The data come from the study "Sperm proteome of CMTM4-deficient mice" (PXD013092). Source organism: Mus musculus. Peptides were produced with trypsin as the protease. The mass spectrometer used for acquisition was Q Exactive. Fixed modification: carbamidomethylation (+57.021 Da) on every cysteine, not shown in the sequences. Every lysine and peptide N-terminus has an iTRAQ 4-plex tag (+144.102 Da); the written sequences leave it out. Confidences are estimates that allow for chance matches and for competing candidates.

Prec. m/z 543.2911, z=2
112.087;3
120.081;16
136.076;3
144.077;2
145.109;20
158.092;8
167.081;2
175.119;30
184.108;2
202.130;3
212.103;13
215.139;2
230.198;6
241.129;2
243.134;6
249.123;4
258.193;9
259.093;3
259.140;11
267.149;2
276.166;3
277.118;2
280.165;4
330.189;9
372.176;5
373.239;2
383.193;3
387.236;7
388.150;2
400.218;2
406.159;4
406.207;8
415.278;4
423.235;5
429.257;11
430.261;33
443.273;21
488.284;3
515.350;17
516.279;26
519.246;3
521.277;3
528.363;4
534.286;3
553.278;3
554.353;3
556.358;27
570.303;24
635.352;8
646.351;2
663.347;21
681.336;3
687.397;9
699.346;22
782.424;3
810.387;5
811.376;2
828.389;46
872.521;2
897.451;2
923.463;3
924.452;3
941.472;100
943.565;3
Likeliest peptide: LEEFFTR, probability 0.99
Mass error: +0.1 ppm
Intensity explained: 48%
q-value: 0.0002
Matched peaks:
112.087;3 immonium R-NH3
120.081;16 immonium F
136.076;3 unknown
144.077;2 unknown
145.109;20 whole tag
158.092;8 y_1-NH3
167.081;2 unknown
175.119;30 y_1
184.108;2 unknown
202.130;3 unknown
212.103;13 unknown
215.139;2 unknown
230.198;6 a_1
241.129;2 unknown
243.134;6 unknown
249.123;4 int FT
258.193;9 b_1
259.093;3 int EE
259.140;11 y_2-NH3
267.149;2 unknown
276.166;3 y_2
277.118;2 int EF
280.165;4 unknown
330.189;9 unknown
372.176;5 unknown
373.239;2 unknown
383.193;3 unknown
387.236;7 b_2
388.150;2 int EEF-H2O
400.218;2 unknown
406.159;4 int EEF
406.207;8 y_3-NH3
415.278;4 unknown
423.235;5 y_3
429.257;11 unknown
430.261;33 unknown
443.273;21 unknown
488.284;3 a_3
515.350;17 unknown
516.279;26 b_3
519.246;3 unknown
521.277;3 unknown
528.363;4 unknown
534.286;3 precursor-H2O^2+
553.278;3 y_4-NH3
554.353;3 unknown
556.358;27 unknown
570.303;24 y_4
635.352;8 a_4
646.351;2 unknown
663.347;21 b_4
681.336;3 y_5-H2O
687.397;9 unknown
699.346;22 y_5
782.424;3 unknown
810.387;5 unknown
811.376;2 unknown
828.389;46 y_6
872.521;2 unknown
897.451;2 unknown
923.463;3 unknown
924.452;3 unknown
941.472;100 unknown
943.565;3 unknown